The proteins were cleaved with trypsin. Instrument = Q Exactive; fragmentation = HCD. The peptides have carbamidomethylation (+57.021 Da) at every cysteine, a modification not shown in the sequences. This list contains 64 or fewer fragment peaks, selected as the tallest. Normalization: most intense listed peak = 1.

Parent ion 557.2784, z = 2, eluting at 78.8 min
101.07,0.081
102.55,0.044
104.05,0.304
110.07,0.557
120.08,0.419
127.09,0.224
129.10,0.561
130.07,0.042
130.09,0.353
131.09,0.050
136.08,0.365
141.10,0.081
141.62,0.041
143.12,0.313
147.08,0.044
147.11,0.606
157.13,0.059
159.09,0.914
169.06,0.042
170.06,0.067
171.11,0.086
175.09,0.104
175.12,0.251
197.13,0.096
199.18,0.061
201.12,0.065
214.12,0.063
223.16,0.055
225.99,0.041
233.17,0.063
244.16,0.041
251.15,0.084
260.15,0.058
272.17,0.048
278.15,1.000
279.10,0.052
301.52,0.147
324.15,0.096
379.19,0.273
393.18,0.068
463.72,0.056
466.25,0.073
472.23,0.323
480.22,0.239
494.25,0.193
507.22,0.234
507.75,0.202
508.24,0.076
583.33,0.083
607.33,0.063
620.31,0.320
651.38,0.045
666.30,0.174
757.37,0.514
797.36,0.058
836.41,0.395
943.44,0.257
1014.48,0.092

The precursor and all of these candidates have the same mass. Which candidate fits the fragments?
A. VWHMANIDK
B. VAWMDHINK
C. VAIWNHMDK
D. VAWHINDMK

It is D, VAWHINDMK.

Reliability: 99%
Peak assignments: y1 147.11, y2 278.15, y3 393.18, y4 507.22, y5 620.31, y6 757.37, y6^2 379.19, y7 943.44, y7^2 472.23, y8 1014.48, y8^2 507.75, b2 171.11, b4 494.25, b5 607.33, b7 836.41, y1-H2O 129.10, y1-NH3 130.09, y2-H2O 260.15, y7-NH3^2 463.72, a2 143.12, a4 466.25, int(HI-CO) 223.16, int(HI) 251.15, int(WH) 324.15, int(HIND) 480.22, Imm-M 104.05, Imm-H 110.07, Imm-W 159.09